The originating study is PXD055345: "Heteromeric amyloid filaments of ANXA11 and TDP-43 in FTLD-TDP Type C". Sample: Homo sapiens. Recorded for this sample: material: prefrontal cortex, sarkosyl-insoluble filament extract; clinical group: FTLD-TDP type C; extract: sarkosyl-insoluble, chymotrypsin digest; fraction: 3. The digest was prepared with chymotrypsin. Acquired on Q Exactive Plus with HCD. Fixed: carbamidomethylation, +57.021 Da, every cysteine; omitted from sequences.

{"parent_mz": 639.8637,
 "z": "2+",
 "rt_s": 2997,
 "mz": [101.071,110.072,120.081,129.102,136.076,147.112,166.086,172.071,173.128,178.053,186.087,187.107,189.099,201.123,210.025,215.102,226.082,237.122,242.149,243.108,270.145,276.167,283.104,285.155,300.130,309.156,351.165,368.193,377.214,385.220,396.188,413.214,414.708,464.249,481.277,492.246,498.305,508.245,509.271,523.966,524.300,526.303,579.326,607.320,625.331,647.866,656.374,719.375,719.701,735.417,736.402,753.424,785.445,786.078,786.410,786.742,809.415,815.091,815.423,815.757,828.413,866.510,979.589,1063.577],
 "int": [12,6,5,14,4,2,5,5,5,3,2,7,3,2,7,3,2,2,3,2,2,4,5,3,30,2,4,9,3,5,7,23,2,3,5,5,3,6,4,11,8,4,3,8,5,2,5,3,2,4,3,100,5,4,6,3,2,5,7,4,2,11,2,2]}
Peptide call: GNQLIPPNAQVK
Probability correct: 0.99
Mods: none
Formula: C56H95N17O17
Calculated mass: 1277.7092 Da
Precursor mass error: +2.9 ppm
Share of listed intensity explained: 60%
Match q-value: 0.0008
Source protein: Acylglycerol kinase, mitochondrial (AGK, Q53H12)
Location: 50-61
Species: Homo sapiens
Observed mass: 1277.713 Da
Specificity: one end was not made by the enzyme
Residues whose order the peaks leave open: G1-N2, P7-V11
Annotation:
- 101.071: Q immonium
- 129.102: y1-H2O
- 147.112: y1
- 172.071: b2
- 186.087: int. NA
- 242.149: int. QL
- 243.108: int. NQ
- 283.104: b3-NH3
- 300.130: b3
- 309.156: int. PPN
- 377.214: y7++
- 385.220: a4
- 396.188: b4-NH3
- 413.214: b4
- 498.305: a5
- 509.271: b5-NH3
- 526.303: b5
- 607.320: int. PPNAQV
- 656.374: y6
- 736.402: y7-NH3
- 753.424: y7
- 866.510: y8
- 979.589: y9